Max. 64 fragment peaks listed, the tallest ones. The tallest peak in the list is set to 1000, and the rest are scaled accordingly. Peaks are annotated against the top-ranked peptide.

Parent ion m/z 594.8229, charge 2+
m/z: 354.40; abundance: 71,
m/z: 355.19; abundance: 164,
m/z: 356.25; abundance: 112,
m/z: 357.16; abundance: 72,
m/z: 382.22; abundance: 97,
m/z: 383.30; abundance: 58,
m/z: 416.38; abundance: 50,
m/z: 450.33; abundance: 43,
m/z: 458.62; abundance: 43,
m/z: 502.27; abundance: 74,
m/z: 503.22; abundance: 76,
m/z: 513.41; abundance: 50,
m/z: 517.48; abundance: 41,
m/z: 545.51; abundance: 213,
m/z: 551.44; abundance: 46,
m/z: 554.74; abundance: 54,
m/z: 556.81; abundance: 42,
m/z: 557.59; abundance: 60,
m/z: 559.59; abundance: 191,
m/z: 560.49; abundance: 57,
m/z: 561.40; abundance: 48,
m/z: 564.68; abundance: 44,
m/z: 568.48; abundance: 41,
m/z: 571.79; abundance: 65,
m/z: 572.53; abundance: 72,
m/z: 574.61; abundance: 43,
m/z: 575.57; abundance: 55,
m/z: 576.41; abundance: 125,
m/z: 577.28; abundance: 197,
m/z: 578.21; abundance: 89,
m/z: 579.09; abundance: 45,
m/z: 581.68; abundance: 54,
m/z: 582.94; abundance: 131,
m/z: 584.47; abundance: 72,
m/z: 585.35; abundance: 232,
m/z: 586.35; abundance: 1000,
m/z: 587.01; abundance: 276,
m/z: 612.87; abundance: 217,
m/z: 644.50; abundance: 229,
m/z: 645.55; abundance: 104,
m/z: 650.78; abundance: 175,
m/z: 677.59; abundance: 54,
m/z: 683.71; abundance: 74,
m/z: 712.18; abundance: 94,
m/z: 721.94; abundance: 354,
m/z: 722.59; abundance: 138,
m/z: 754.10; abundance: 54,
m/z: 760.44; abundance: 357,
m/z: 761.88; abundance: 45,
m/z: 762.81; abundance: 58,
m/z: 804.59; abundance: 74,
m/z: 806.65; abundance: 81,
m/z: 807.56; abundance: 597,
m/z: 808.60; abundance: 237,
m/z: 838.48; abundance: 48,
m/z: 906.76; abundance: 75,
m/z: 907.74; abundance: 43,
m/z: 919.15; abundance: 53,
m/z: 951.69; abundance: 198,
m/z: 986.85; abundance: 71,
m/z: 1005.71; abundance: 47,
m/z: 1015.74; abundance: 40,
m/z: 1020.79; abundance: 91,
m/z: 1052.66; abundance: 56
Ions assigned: 807.56 is y6 | 808.60 is y6 iso1 | 644.50 is y5 or b6 | 545.51 is y4 or b5 | 559.59 is y9(2+) | 382.22 is b4 | 1020.79 is y8 | 906.76 is y7 | 354.40 is a4 | 416.38 is y3 | 907.74 is y7 iso1
Call: APNVYVELQR
Confidence: 99%
Monoisotopic mass: 1187.6299 Da
Intensity explained: 24%
Backbone bonds with an ion: 5 of 9
Neutral mass: 1187.631 Da

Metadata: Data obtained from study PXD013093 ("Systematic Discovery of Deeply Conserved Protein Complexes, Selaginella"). Organism: Selaginella moellendorffii. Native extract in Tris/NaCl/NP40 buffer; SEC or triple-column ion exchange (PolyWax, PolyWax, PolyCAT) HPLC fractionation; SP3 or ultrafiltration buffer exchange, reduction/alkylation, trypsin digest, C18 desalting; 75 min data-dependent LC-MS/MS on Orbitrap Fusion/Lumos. The sample: run type: fraction series; material: green tissue; extract: native protein extract, size exclusion chromatography; fraction: SEC fraction 03. Cleaved with trypsin. Spectrometer: Orbitrap Fusion Lumos. Expect fragment mass errors of up to 0.5 m/z.